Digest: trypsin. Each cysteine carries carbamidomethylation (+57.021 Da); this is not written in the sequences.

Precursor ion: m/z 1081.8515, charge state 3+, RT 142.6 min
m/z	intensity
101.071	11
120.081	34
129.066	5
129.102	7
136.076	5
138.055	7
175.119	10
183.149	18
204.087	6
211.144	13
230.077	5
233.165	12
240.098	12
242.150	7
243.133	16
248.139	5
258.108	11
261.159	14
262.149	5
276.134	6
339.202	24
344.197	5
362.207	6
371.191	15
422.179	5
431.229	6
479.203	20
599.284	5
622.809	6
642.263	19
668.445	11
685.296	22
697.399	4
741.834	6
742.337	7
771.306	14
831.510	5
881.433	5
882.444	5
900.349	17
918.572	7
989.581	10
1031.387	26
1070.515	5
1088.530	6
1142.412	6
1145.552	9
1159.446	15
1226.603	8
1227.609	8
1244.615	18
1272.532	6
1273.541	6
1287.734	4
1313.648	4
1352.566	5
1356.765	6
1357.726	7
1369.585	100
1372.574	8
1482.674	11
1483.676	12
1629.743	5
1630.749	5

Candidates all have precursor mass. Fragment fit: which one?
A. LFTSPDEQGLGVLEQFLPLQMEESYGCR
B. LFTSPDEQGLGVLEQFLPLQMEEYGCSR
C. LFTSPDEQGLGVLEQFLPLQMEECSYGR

Candidate B, LFTSPDEQGLGVLEQFLPLQMEEYGCSR.

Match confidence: 99%
Matched peaks: 101.071 (Imm-Q) | 120.081 (Imm-F) | 136.076 (Imm-Y) | 175.119 (y1) | 183.149 (LP-CO internal) | 211.144 (LP internal) | 233.165 (a2) | 240.098 (EQ-H2O internal) | 242.150 (LQ internal) | 243.133 (LE internal) | 248.139 (QF-CO internal) | 258.108 (EQ internal) | 261.159 (b2) | 262.149 (y2) | 276.134 (QF internal) | 339.202 (PLQ internal) | 344.197 (b3-H2O) | 362.207 (b3) | 371.191 (LEQ internal) | 422.179 (y3) | 431.229 (b4-H2O) | 479.203 (y4) | 599.284 (PLQME internal) | 642.263 (y5) | 685.296 (y11(2+)) | 741.834 (y12(2+)) | 742.337 (y12(2+) 13C) | 771.306 (y6) | 900.349 (y7) | 1031.387 (y8) | 1070.515 (b10-H2O) | 1088.530 (b10) | 1142.412 (y9-NH3) | 1145.552 (b11) | 1159.446 (y9) | 1226.603 (b12-H2O) | 1227.609 (y21(2+)) | 1244.615 (b12) | 1272.532 (y10) | 1273.541 (y10 13C) | 1352.566 (y11-NH3) | 1369.585 (y11) | 1482.674 (y12) | 1483.676 (y26-NH3(2+)) | 1629.743 (y13) | 1630.749 (y13 13C)